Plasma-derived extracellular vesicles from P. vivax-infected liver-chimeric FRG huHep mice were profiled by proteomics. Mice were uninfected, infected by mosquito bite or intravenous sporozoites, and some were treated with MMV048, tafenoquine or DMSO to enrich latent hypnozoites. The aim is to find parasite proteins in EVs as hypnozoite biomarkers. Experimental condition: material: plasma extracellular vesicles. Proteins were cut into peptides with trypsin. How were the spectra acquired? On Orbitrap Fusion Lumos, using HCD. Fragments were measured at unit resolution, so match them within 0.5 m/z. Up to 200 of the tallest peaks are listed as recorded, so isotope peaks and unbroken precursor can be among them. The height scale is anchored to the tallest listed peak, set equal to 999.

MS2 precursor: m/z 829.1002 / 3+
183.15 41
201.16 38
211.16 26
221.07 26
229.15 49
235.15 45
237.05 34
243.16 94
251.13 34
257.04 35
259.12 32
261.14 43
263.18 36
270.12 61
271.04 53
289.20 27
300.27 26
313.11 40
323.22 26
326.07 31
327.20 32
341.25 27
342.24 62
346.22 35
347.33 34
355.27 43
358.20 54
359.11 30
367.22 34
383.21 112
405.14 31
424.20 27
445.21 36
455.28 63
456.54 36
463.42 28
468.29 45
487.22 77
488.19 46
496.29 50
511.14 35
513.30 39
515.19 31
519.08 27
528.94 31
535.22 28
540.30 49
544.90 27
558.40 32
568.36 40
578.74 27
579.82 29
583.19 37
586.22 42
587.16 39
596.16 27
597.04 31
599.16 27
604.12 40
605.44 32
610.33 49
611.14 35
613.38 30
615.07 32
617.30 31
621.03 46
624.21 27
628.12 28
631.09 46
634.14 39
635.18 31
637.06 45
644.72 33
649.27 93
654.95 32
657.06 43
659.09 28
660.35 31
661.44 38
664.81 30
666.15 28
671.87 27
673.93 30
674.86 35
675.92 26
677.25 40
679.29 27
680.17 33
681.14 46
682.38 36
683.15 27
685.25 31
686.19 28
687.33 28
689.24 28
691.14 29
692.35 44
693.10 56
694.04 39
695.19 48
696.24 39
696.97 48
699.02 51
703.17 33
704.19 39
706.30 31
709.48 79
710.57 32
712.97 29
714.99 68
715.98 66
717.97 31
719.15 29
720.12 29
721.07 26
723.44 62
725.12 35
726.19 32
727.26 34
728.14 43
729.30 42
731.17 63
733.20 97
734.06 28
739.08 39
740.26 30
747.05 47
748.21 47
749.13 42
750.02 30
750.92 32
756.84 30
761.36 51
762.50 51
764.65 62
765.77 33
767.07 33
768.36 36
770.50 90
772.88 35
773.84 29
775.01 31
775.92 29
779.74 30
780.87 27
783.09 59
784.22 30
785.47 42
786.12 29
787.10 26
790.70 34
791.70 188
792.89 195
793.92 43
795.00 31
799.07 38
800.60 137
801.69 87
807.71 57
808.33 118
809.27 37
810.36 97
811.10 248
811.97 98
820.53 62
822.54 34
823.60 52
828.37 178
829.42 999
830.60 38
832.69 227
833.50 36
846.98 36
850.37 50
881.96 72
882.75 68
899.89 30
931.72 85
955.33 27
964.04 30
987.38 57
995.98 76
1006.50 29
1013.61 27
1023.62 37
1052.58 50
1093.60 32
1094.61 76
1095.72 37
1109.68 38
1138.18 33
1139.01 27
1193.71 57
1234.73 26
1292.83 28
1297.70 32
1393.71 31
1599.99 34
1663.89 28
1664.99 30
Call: LPGDIQVVPIGVGPHANM(ox)QELER (confidence 0.90)
PTMs: oxidation on M18
Theoretical neutral mass: 2484.2795 Da
Mass error: -0.3 ppm
Explained intensity: 13%
Cleavages seen: 12 of 22
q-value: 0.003
Precursor neutral mass: 2484.279 Da
Residues the ladder does not order: P9-G11, G13-P14, A16-R23
Identified fragments: 832.69 (y15(2+)) | 791.70 (y22(3+)) | 383.21 (b4) | 649.27 (y11(2+)) | 931.72 (y17(2+)) | 995.98 (y18(2+)) | 881.96 (y16(2+)) | 723.44 (b7) | 699.02 (y12(2+)) | 496.29 (b5) | 1109.68 (y20(2+)) | 822.54 (b8) | 1138.18 (y21(2+)) | 1297.70 (y11) | 1006.50 (y8) | 1663.89 (y15) | 624.21 (b6) | 671.87 (b14(2+)) | 211.16 (b2)